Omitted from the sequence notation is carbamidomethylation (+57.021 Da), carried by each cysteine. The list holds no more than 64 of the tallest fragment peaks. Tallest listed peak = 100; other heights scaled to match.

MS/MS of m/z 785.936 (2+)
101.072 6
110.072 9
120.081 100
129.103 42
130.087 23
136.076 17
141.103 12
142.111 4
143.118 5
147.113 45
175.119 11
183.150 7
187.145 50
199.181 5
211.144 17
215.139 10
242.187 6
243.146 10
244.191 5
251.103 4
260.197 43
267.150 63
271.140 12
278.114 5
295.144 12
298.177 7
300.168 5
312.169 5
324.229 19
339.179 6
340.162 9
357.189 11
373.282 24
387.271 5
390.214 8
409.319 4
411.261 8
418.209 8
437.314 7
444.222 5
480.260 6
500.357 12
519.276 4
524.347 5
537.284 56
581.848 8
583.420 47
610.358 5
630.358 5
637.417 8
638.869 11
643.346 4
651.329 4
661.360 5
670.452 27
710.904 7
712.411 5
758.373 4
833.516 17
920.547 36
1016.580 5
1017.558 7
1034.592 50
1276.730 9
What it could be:
1) FFK[GG]NSYSPLLLK | 99%
Modified residues: a diglycine remnant of ubiquitin on K3 | Cleavages seen: 9 of 11 | Source protein: NPC intracellular cholesterol transporter 1 (NPC1, O15118) | Organism: Homo sapiens | Precursor neutral mass: 1569.857 Da | Order taken from the database: P8-L9
Assigned peaks:
Imm-F: 120.081
y1-H2O+: 129.103
y1-NH3+: 130.087
Imm-Y: 136.076
y1+: 147.113
int. PL-CO: 183.150
int. PL: 211.144
y2-H2O+: 242.187
int. SY: 251.103
y2+: 260.197
a2+: 267.150
b2+: 295.144
int. SPL: 298.177
int. PLL: 324.229
int. K[GG]N: 357.189
y3+: 373.282
int. FK[GG]: 390.214
int. SPLL: 411.261
int. PLLL: 437.314
int. K[GG]NS: 444.222
b3-H2O+: 519.276
b3+: 537.284
y5+: 583.420
y10-NH3++: 630.358
y10++: 638.869
b4+: 651.329
y6+: 670.452
y7+: 833.516
y8+: 920.547
y9-H2O+: 1016.580
y9-NH3+: 1017.558
y9+: 1034.592
y10+: 1276.730

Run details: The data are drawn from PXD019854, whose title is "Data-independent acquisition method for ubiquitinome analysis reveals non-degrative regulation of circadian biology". The sample derives from Homo sapiens. Sample conditions: strain: U2OS; material: cells; treatment: MG132 (proteasome inhibitor); dose: 10 µM; time: 4 h; medium: DMEM with 10% fetal bovine serum; extract: diGly (K-ε-GG) antibody enrichment; fraction: pool P2. Cleavage enzyme: trypsin. How were the spectra acquired? On Q Exactive, using HCD.